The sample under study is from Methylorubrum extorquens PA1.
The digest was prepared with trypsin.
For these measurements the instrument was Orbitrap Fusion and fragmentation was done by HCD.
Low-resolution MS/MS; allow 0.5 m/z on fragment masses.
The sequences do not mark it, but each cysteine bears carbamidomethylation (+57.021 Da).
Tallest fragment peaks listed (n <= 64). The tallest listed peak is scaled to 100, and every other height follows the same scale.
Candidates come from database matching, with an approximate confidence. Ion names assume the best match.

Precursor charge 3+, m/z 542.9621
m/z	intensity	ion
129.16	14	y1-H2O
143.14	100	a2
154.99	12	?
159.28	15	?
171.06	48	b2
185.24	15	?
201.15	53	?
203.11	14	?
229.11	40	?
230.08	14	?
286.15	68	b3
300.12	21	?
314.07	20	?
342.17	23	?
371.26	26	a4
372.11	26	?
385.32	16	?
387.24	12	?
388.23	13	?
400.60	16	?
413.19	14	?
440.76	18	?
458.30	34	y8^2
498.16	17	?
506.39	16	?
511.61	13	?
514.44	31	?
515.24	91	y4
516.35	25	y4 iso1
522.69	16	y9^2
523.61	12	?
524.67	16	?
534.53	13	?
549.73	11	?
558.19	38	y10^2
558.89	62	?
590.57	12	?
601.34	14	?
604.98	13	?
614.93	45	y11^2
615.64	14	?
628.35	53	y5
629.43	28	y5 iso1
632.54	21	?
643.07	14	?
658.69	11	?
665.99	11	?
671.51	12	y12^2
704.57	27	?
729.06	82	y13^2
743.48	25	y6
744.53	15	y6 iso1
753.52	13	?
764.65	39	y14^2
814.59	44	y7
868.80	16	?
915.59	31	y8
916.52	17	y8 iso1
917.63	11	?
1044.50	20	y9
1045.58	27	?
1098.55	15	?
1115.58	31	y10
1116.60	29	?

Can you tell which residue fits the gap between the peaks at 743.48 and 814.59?
The spacing of 71.11 matches alanine (A), whose residue mass is 71.04.

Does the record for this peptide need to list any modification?
The answer is no.

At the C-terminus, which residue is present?
K = lysine.

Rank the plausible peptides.
VADIIAETADIPRDK
Estimated probability: 99%

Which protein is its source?
Acyl carrier protein (acpXL, A0A1S1P5J8), residues 11 to 25.